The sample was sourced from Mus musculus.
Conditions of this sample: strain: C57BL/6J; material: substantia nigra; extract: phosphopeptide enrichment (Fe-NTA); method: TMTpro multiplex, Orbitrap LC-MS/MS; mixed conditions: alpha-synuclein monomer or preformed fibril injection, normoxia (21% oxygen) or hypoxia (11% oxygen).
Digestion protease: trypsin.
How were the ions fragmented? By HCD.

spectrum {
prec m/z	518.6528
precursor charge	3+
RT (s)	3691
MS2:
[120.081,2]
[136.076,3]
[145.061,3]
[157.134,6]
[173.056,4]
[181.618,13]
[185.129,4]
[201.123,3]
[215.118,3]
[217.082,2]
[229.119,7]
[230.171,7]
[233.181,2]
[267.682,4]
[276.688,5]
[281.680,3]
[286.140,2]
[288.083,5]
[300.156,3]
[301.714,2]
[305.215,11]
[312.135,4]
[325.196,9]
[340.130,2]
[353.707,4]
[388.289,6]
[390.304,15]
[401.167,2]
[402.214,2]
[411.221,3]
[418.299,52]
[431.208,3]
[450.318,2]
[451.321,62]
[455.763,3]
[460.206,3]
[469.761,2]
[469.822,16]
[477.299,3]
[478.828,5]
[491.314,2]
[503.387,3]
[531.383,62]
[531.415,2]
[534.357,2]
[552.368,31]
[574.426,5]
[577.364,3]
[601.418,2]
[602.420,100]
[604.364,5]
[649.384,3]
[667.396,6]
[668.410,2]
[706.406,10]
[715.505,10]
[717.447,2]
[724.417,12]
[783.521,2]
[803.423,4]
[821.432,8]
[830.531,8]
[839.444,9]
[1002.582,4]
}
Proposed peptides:
#1 [TMTpro]-IIALDGDTK[TMTpro] (99%)
Mods: a TMTpro tag on the N-terminus and a TMTpro tag on K9
Molecular formula: C57[13C]14H122N12[15N]4O21
Mass error: +2.8 ppm
Share of listed intensity explained: 82%
Bonds covered: 8 of 8
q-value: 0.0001
Organism: Mus musculus
Residues whose order the peaks leave open: none
Fragment annotation: b3 (602.42), y1 (451.32), b2 (531.38), b1 (418.30), y2 (552.37), a1 (390.30), y4 (724.42), tag ion (305.22), b4 (715.51), y4-H2O (706.41), y5 (839.44), y3-H2O^2 (325.20), y5-H2O (821.43), b5 (830.53), LD internal (229.12), y3 (667.40), IA-CO internal (157.13), a3 (574.43), y2^2 (276.69), DGD internal (288.08), DG internal (173.06), y4-H2O^2 (353.71), b7 (1002.58), y2-H2O^2 (267.68), IA internal (185.13), ALD internal (300.16), y3-H2O (649.38), a2 (503.39), LD-CO internal (201.12), DG-CO internal (145.06), y5-H2O^2 (411.22), y2-H2O (534.36), DT internal (217.08), LDGD internal (401.17), LDG internal (286.14)